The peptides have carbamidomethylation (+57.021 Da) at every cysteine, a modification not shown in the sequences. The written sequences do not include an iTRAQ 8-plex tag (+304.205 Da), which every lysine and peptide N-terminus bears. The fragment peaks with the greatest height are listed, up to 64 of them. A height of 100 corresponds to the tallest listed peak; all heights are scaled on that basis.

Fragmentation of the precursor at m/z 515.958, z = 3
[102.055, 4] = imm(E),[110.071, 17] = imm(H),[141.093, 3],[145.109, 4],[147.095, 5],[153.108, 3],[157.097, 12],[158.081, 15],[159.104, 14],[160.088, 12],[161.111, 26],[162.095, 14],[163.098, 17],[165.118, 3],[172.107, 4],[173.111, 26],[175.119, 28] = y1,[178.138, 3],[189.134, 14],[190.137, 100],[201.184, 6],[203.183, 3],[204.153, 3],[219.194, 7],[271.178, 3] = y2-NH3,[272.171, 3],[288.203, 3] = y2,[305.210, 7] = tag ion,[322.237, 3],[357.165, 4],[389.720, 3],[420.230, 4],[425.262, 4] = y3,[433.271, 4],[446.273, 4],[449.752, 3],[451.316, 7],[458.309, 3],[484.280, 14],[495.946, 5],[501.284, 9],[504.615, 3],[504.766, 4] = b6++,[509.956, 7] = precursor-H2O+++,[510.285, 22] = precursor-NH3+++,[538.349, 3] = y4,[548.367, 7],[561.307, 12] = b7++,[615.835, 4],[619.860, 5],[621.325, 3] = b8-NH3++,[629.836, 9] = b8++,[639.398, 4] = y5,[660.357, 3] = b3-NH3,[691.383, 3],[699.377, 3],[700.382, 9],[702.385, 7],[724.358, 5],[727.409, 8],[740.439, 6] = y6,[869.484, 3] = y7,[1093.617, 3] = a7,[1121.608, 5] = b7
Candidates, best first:
1. SREETTLHIR 0.99
Modified residues: only the fixed ones
Monoisotopic mass: 1544.8578 Da
Matched intensity: 27%
Bonds covered: 7 of 9
Taxon: Phaeodactylum tricornutum
Measured neutral mass: 1544.852 Da

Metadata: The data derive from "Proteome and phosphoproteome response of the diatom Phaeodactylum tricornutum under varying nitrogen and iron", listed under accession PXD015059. Source organism: Phaeodactylum tricornutum. Sample conditions: material: cells. Digestion enzyme: trypsin. Data acquired on LTQ Orbitrap Velos.